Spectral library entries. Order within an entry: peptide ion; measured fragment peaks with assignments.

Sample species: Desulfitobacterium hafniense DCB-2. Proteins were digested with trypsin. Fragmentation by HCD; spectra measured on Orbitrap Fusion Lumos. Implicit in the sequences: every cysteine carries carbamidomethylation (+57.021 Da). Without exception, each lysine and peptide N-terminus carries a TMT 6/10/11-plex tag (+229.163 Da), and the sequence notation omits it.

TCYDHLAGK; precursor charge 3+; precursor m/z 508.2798
110.072	57	immonium H
110.075	2	?
110.077	1	?
136.077	8	immonium Y
157.135	1	?
173.151	1	?
176.161	1	?
178.253	2	?
223.157	3	int(HL-CO)
225.100	4	int(DH-CO)
230.172	16	cleaved tag
236.069	3	?
251.152	3	int(HL)
253.095	2	int(DH)
279.100	1	int(YD)
303.226	1	a(1)
313.665	1	?
331.221	4	b(1)
348.248	1	?
376.279	8	y(1)
377.745	1	y(5)(2+)
400.243	1	?
430.704	9	?
433.301	28	y(2)
439.709	19	?
444.702	3	b(5)-H2O(2+)
453.707	20	b(5)(2+)
463.258	3	a(2)
473.243	1	b(2)-H2O
491.253	14	b(2)
496.251	1	?
503.336	1	?
504.339	69	y(3)
617.424	22	y(4)
626.323	6	a(3)
654.318	9	b(3)
671.344	4	?
697.360	5	?
751.335	1	b(4)-H2O
754.483	1	y(5)
768.343	2	?
769.345	100	b(4)
878.410	4	a(5)
888.394	3	b(5)-H2O
906.405	8	b(5)
Chance of being right: 99%

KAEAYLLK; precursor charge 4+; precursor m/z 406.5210
118.087	7	?
119.050	3	?
136.077	45	immonium Y
146.083	2	?
173.130	1	?
173.151	2	?
176.161	1	?
178.251	4	?
188.161	1	?
199.182	2	?
230.172	20	cleaved tag
247.199	1	?
248.183	2	?
280.223	3	?
294.220	3	b(1)(2+)
315.742	5	?
329.739	7	b(2)(2+)
331.258	3	?
359.253	2	y(1)-NH3
375.276	2	?
376.279	74	y(1)
379.763	1	?
380.264	29	?
393.761	4	?
394.261	100	b(3)(2+)
415.282	2	?
415.782	45	?
429.281	3	?
429.780	67	b(4)(2+)
488.361	1	?
489.319	2	?
489.364	57	y(2)
496.813	2	?
497.315	49	?
510.817	1	?
511.312	28	b(5)(2+)
553.857	3	?
567.855	2	b(6)(2+)
587.433	2	b(1)
602.391	1	?
602.449	5	y(3)
629.387	3	?
632.396	2	?
658.472	1	b(2)
672.429	1	?
673.430	2	?
675.439	1	?
676.436	2	?
700.426	2	?
701.426	2	?
703.434	2	?
759.518	2	a(3)
787.514	7	b(3)
830.556	3	a(4)
835.495	3	?
836.493	4	?
838.502	3	?
839.502	3	?
858.551	9	b(4)
863.491	2	?
864.490	2	?
866.496	1	?
993.618	2	a(5)
1021.615	3	b(5)
Chance of being right: 99%